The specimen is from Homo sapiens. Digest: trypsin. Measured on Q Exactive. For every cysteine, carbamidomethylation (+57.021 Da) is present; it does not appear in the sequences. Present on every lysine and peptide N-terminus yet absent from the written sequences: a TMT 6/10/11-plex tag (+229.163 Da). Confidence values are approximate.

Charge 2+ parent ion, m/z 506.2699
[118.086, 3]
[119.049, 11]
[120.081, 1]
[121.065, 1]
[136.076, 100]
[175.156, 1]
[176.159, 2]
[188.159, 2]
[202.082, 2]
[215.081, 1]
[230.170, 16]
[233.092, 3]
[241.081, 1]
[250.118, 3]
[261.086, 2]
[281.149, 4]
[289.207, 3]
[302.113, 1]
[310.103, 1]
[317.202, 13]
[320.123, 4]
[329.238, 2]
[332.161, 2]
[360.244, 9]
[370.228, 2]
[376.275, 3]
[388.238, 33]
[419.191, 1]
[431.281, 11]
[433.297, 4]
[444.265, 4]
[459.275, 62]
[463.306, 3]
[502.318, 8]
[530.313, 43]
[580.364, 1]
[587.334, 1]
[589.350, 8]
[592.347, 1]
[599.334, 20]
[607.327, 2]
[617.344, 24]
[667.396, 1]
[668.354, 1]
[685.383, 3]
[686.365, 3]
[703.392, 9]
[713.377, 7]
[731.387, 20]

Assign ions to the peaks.
118.086 y(1) +V | 281.149 y(2) +Y | 317.202 b(1) +S | 388.238 b(2) +A | 459.275 b(3) +A | 530.313 b(4) +A | 617.344 b(5) +S | 731.387 b(6) +N | 370.228 b(2)-H2O | 599.334 b(5)-H2O | 713.377 b(6)-H2O | 289.207 a(1) | 360.244 a(2) | 431.281 a(3) | 502.318 a(4) | 589.350 a(5) | 703.392 a(6) | 202.082 int. SN | 136.076 imm. Y | 230.170 tag ion

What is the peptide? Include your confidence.
SAAASNYV
Reliability: 99%
Not ruled out: none in contention

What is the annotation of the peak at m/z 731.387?
The peak at m/z 731.387 comes from b(6), that is, the first 6 residues (SAAASN), charge 1+.